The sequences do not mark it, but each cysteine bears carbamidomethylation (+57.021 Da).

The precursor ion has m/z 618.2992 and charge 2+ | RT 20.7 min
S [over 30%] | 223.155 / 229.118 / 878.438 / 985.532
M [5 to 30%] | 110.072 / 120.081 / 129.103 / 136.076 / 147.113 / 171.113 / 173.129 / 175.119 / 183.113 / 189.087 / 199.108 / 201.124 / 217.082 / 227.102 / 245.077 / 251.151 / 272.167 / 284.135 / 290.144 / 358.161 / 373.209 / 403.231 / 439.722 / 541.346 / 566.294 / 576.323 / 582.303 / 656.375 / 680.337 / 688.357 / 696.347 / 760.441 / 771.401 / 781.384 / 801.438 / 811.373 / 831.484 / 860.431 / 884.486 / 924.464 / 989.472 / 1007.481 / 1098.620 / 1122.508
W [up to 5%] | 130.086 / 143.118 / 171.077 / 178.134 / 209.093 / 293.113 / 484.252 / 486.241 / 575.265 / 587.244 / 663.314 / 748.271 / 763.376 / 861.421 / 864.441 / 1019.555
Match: LDEPTNYLDR, probability 99%
Modifications: none | Formula: C53H82N14O20 | Theoretical neutral mass: 1234.5830 Da | Precursor error: +0.7 ppm | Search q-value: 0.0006 | Measured neutral mass: 1234.584 Da | Termini: one end was not made by the enzyme | Residues whose order the peaks leave open: none
Peak annotations:
y7: 878.438
b2: 229.118
y6: 781.384
a2: 201.124
y1: 175.119
y9: 1122.508
y7 2+: 439.722
y5: 680.337
y8: 1007.481
y4: 566.294
imm. Y: 136.076
y3: 403.231
DE internal: 245.077
y2: 290.144
b3: 358.161
y8-H2O: 989.472
PT internal: 199.108
EP internal: 227.102
PT-CO internal: 171.113
DE-CO internal: 217.082
y7-H2O: 860.431
y6-H2O: 763.376
y5-NH3: 663.314
EP-H2O internal: 209.093

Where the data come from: The sample is from Saccharomyces cerevisiae. Conditions of this sample: material: affinity-purified protein complexes from cell lysate; medium: YPD rich medium; time: grown to OD600 1.0; extract: anti-FLAG or IgG bead affinity purification, on-bead trypsin digest. Proteins were cut into peptides with trypsin. Fragmentation: HCD; instrument: Q Exactive HF.